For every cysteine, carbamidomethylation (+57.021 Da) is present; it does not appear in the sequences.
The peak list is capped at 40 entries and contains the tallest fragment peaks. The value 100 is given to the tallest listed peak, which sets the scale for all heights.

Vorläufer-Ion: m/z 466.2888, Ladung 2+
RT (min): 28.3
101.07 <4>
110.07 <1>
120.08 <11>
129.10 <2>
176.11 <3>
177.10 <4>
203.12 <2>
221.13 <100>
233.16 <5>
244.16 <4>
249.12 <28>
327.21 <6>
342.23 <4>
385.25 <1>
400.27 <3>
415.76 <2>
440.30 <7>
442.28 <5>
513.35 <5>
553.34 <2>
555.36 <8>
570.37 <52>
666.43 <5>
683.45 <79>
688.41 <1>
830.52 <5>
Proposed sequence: TFLGLRPK
Reliability: 99%
Chemical formula: C44H74N12O10
Bonds covered: 6 of 7
Organism: Flavobacterium johnsoniae
Annotated peaks:
120.08	imm. F
129.10	y1-H2O+
221.13	a2+
244.16	y2+
249.12	b2+
327.21	int. GLR
342.23	y6++
400.27	y3+
415.76	y7++
440.30	int. LGLR
513.35	y4+
553.34	y5-NH3+
570.37	y5+
666.43	y6-NH3+
683.45	y6+
688.41	b6+
830.52	y7+

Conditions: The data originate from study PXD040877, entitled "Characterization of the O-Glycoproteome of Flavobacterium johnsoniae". The sample under study is from Flavobacterium johnsoniae UW101. Recorded for this sample: strain: UW101; extract: SDS-PAGE gel bands, trypsin digest. The peptides result from digestion with trypsin. MS instrument: Orbitrap Fusion Lumos.